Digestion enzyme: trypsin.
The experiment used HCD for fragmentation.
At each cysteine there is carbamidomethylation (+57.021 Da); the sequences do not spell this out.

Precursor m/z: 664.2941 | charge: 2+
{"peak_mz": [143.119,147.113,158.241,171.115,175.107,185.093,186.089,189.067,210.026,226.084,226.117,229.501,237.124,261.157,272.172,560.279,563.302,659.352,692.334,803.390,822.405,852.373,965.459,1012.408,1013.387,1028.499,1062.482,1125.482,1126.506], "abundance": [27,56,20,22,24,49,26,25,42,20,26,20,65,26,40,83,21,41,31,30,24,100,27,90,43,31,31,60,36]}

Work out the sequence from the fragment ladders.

The precursor is at m/z 664.2941, its charge is 2+, and its neutral mass is 1326.574 Da.

y ions: C-terminus first, starting mass water plus a proton (19.018):
y2 272.172: +253.154 = possibly P + R (order not shown)
y4 563.302: +291.130 = possibly Q + Y (order not shown)
y5 692.334: +129.032 = E
y6 852.373: +160.039 = C(+57.02)
y7 1012.408: +160.035 = C(+57.02)
y8 1125.482: +113.074 = L/I
From the final y ion to the whole peptide (MH+): 202.10 = a mass that would fit T + T

Sequence with mass gaps: [202.10]LCCE[291.130][253.154]. Mass does not tell L from I, so L stands for either.

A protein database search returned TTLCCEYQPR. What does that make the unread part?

202.10 = TT (calculated 202.095)
291.130 = YQ (calculated 291.122)
253.154 = PR (calculated 253.154)
The peptide's calculated mass is 1326.570 Da.

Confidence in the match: 0.99
Assignments: 852.373 -> y6; 1012.408 -> y7; 1125.482 -> y8; 185.093 -> b2-18; 272.172 -> y2; 692.334 -> y5; 175.107 -> a2; 563.302 -> y4